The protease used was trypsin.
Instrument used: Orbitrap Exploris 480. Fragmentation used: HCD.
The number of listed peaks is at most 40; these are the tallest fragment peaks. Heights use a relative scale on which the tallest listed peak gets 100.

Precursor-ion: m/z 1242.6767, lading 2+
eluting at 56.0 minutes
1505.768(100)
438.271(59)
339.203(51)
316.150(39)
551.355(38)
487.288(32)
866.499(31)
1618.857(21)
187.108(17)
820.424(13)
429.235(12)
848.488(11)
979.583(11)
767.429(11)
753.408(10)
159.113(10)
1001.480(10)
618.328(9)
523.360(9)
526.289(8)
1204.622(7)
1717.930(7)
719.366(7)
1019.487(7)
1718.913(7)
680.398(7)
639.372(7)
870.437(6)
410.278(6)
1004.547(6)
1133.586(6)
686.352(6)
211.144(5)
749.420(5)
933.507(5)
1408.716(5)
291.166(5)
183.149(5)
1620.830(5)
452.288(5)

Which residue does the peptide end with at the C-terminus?
Lysine, K.

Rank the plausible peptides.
{"SVELPLQVIPGFAEALTTMPVGSK": "very strong"}

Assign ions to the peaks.
159.113  a2
183.149  int LP-CO
187.108  b2
211.144  int LP
291.166  y3
316.150  b3
339.203  int PLQ
429.235  b4
438.271  int PLQV
452.288  int LPLQ
487.288  y5
526.289  b5
551.355  int PLQVI
618.328  y6
639.372  b6
749.420  b7-H2O
767.429  b7
820.424  y8
848.488  b8-H2O
866.499  b8
933.507  y9
979.583  b9
1004.547  y10
1133.586  y11
1204.622  y12
1408.716  y14
1505.768  y15
1618.857  y16
1717.930  y17

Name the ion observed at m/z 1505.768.
The m/z 1505.768 peak is y15, meaning the last 15 residues (PGFAEALTTMPVGSK), charge 1+.